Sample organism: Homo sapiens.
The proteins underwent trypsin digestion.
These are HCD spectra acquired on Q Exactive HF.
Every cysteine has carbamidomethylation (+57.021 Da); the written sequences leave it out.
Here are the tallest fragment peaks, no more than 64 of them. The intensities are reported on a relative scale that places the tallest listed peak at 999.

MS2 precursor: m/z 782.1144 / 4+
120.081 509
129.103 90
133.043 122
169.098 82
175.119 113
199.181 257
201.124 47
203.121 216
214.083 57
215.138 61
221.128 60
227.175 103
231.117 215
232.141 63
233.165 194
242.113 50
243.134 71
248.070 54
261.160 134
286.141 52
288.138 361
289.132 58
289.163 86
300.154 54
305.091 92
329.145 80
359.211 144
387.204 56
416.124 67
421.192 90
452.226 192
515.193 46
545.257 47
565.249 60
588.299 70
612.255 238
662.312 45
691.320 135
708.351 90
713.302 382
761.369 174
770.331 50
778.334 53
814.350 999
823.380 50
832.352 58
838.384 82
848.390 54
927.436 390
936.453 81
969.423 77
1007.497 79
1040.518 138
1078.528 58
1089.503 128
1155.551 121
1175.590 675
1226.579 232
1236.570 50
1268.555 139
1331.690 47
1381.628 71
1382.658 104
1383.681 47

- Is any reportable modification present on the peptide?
  No modification to report.

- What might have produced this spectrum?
  1) LFCSGPVSSATFLESCGVADLITTCYGGR	99%

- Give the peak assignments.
  y1 = 175.119; y2 = 232.141; y3 = 289.163; y4 = 452.226; y5 = 612.255; y6 = 713.302; y7 = 814.350; y8 = 927.436; y9 = 1040.518; y10 = 1155.551; y11 = 1226.579; y13 = 1382.658; b2 = 261.160; b3 = 421.192; b5 = 565.249; b7 = 761.369; b8 = 848.390; b11-H2O = 1089.503; b12-H2O = 1236.570; a2 = 233.165; IT internal = 215.138; SGP internal = 242.113; LE internal = 243.134; CS internal = 248.070; VAD internal = 286.141; ADL internal = 300.154; CSG internal = 305.091; F immonium = 120.081; C(cam) immonium = 133.043
Further peaks fit a co-eluting peptide: LLEMNLMHAPQVADAILGNQMFTHYDR (4+), giving b2 = 227.175; y5 = 691.320; y6 = 838.384; y7 = 969.423; y10 = 1268.555; y11 = 1381.628